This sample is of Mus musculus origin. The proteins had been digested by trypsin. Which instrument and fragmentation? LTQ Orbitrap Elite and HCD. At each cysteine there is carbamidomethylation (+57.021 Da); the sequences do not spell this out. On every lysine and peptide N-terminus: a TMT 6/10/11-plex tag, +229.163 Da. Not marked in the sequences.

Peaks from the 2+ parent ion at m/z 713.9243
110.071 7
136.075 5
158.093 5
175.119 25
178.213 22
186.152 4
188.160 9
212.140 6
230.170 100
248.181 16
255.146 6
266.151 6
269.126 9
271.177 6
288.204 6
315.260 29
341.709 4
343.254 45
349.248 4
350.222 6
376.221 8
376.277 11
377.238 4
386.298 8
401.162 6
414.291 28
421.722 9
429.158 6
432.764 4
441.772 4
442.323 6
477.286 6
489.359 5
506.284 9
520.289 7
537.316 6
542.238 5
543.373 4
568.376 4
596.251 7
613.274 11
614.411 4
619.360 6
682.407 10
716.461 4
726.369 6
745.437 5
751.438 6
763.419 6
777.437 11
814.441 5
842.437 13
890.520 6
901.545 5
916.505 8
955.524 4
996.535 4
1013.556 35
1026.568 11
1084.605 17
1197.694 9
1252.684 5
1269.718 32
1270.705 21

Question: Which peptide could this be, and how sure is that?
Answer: LAPGNCLAILR (confident)

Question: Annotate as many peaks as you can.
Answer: {"175.119": "y1+", "288.204": "y2+", "745.437": "y6+", "916.505": "y8+", "1013.556": "y9+", "1084.605": "y10+", "343.254": "b1+", "414.291": "b2+", "682.407": "b5+", "842.437": "b6+", "955.524": "b7+", "1026.568": "b8+", "158.093": "y1-NH3+", "271.177": "y2-NH3+", "996.535": "y9-NH3+", "315.260": "a1+", "386.298": "a2+", "814.441": "a6+", "269.126": "int. PGN", "429.158": "int. PGNC", "542.238": "int. PGNCL", "613.274": "int. PGNCLA", "230.170": "whole tag"}

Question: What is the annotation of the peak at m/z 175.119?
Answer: It is y1+ at m/z 175.119: the last residue (R), charge 1+.

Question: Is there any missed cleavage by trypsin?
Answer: Zero missed sites.